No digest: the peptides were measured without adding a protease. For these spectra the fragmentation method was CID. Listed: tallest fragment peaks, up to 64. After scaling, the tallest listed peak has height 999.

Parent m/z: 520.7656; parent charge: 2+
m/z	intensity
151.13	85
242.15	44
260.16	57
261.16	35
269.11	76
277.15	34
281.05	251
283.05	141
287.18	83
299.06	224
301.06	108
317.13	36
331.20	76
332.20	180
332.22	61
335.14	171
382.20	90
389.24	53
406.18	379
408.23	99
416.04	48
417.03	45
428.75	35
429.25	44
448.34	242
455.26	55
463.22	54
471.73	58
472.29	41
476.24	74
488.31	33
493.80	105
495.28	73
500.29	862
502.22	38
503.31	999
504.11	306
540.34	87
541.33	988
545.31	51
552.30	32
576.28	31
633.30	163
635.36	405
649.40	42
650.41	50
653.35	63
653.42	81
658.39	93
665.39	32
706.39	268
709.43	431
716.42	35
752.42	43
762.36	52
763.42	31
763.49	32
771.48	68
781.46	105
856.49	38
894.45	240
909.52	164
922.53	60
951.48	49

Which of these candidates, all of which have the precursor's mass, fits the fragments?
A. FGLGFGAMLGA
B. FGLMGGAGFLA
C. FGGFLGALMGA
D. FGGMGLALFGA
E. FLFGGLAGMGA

Candidate E, FLFGGLAGMGA. Compare the matched b and y ions: 3 for A, 1 for B, 3 for C, 2 for D and 11 for E.

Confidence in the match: firm
Peak annotations: 242.15 -> internal GLA; 261.16 -> b2+; 317.13 -> y4-H2O+; 335.14 -> y4+; 406.18 -> y5+; 408.23 -> b3+; 576.28 -> y7+; 633.30 -> y8+; 635.36 -> b6+; 706.39 -> b7+; 763.42 -> b8+; 894.45 -> b9+; 951.48 -> b10+
Looks chimeric with: ALFPAPLAQI/2 at m/z 520.81, with 260.16 -> y2+; 331.20 -> y3+; 332.20 -> b3+; 429.25 -> b4+; 500.29 -> b5+; 541.33 -> y5+; 709.43 -> y7+; 781.46 -> b8+; 856.49 -> y8+; 909.52 -> b9+